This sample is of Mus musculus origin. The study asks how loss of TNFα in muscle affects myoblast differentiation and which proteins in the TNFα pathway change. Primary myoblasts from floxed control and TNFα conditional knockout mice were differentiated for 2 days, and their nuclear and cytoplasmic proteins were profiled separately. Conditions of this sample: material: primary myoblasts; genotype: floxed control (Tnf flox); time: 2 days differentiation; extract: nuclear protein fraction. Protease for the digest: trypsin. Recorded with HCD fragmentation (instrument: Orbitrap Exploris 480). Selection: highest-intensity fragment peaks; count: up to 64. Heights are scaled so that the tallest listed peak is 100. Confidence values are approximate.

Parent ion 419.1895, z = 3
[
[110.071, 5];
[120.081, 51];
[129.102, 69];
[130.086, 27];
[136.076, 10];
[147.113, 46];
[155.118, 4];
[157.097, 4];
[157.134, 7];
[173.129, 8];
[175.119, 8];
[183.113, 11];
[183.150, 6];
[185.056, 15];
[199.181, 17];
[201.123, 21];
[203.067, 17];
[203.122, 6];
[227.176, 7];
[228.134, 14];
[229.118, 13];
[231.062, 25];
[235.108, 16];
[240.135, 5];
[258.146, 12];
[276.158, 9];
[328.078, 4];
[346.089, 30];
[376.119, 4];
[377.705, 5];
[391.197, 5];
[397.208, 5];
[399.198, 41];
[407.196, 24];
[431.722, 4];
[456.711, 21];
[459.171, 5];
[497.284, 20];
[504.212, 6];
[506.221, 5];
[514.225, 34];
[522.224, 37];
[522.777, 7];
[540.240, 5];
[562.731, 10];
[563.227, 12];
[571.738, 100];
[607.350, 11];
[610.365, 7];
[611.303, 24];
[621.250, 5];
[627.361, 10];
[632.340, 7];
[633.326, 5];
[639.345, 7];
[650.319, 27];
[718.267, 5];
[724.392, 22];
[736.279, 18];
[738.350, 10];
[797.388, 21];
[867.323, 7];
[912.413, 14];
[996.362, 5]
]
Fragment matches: 147.113 y_1 +K, 276.158 y_2 +E, 407.196 y_3 +M, 522.224 y_4 +D, 650.319 y_5 +K, 797.388 y_6 +F, 399.198 y_6++, 912.413 y_7 +D, 456.711 y_7++, 514.225 y_8++ +D, 571.738 y_9++ +D, 229.118 b_2 +LD, 459.171 b_4 +DD, 129.102 y_1-H2O, 130.086 y_1-NH3, 258.146 y_2-H2O, 504.212 y_4-H2O, 562.731 y_9-H2O++, 563.227 y_9-NH3++, 201.123 a_2, 203.067 int(DD-CO), 231.062 int(DD), 346.089 int(DDD), 376.119 int(DME), 391.197 int(DFK), 120.081 imm. F
Possible identities:
  LDDDFKDMEK [0.99]
Mods: none
Cleavages seen: 9 of 9
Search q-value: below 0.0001
Protein: Endophilin-A2 (Sh3gl1, Q62419)
Organism: Mus musculus
Measured neutral mass: 1254.547 Da
Residues whose order the peaks leave open: none